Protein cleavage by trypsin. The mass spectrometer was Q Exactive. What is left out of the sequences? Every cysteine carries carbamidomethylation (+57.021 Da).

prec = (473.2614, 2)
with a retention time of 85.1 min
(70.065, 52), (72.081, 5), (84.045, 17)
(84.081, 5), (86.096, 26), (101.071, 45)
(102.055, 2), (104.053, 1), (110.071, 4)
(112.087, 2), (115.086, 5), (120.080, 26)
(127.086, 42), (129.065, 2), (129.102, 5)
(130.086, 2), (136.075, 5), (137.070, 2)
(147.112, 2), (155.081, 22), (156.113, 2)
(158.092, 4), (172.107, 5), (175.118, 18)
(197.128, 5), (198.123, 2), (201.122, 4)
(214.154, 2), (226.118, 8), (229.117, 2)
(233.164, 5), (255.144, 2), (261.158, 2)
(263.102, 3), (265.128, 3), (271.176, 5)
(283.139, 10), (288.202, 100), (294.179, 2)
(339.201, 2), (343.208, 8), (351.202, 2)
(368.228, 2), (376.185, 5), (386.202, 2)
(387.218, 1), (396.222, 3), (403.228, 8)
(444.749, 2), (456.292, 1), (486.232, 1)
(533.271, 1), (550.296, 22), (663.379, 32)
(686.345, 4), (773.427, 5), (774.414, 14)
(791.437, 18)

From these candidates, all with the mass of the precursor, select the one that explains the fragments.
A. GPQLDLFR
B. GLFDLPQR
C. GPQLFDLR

C - GPQLFDLR.

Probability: 0.99
Peak labels:
175.118 y(1)
288.202 y(2)
403.228 y(3)
550.296 y(4)
663.379 y(5)
791.437 y(6)
444.749 y(7)++
155.081 b(2)
283.139 b(3)
396.222 b(4)
158.092 y(1)-NH3
271.176 y(2)-NH3
386.202 y(3)-NH3
533.271 y(4)-NH3
773.427 y(6)-H2O
774.414 y(6)-NH3
387.218 y(6)-H2O++
137.070 b(2)-H2O
265.128 b(3)-H2O
127.086 a(2)
255.144 a(3)
368.228 a(4)
198.123 int PQ-CO
201.122 int DL-CO
226.118 int PQ
229.117 int DL
233.164 int LF-CO
261.158 int LF
263.102 int FD
339.201 int PQL
376.185 int LFD
70.065 imm(P)
84.045 imm(Q-NH3)
86.096 imm(L/I)
101.071 imm(Q)
112.087 imm(R-NH3)
120.080 imm(F)